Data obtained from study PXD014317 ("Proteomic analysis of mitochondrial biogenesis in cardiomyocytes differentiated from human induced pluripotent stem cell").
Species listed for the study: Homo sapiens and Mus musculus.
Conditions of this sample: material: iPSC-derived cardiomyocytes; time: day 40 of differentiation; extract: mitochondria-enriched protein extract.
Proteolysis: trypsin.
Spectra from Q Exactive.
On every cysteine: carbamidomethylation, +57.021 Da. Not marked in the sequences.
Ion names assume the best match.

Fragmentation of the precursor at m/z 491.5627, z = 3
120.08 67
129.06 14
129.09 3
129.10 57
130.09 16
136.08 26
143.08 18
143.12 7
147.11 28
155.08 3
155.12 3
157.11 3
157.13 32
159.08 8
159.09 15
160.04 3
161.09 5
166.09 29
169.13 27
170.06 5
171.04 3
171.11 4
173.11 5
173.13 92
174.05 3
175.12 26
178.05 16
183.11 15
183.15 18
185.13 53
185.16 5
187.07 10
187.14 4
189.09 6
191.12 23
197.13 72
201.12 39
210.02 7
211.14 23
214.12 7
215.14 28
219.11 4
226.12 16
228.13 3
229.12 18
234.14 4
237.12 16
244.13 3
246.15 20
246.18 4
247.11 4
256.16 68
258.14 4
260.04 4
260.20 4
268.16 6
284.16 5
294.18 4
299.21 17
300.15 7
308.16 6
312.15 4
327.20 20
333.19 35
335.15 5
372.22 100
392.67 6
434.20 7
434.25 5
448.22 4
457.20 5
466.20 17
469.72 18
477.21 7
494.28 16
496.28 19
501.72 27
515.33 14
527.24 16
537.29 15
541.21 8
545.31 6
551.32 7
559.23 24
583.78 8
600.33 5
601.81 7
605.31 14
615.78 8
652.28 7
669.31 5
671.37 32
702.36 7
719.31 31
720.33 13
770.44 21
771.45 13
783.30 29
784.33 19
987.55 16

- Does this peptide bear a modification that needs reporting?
  Affirmative: oxidation on M9.

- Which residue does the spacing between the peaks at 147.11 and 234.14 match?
  Spacing 87.03 -> serine (S), residue mass 87.03.

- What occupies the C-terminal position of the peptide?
  Lysine, i.e. K.

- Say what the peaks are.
  y1 +K = 147.11, y2 +S = 234.14, y4 +M[Oxidation]C = 541.21, y5 +K = 669.31, y5 2+ = 335.15, y6 +D = 784.33, y6 2+ = 392.67, y7 2+ +F = 466.20, y8 2+ +A = 501.72, y9 2+ +D = 559.23, y10 2+ +L = 615.78, y1-H2O = 129.10, y1-NH3 = 130.09, y4-CH4SO = 477.21, y5-CH4SO = 605.31, y5-NH3 = 652.28, y6-CH4SO = 720.33, y7-CH4SO 2+ = 434.20, y7-H2O 2+ = 457.20, y8-CH4SO 2+ = 469.72, y9-CH4SO 2+ = 527.24, y10-CH4SO 2+ = 583.78, a2 = 215.14, immonium F = 120.08

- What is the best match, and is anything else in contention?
  EILDAFDKM[Oxidation]CSK (0.99)
Likely interfering peptide: LPVALDPGAK, charge 2, m/z 490.79; its peaks: b2 = 211.14, y4 = 372.22, y6 = 600.33, y7 = 671.37, y8 = 770.44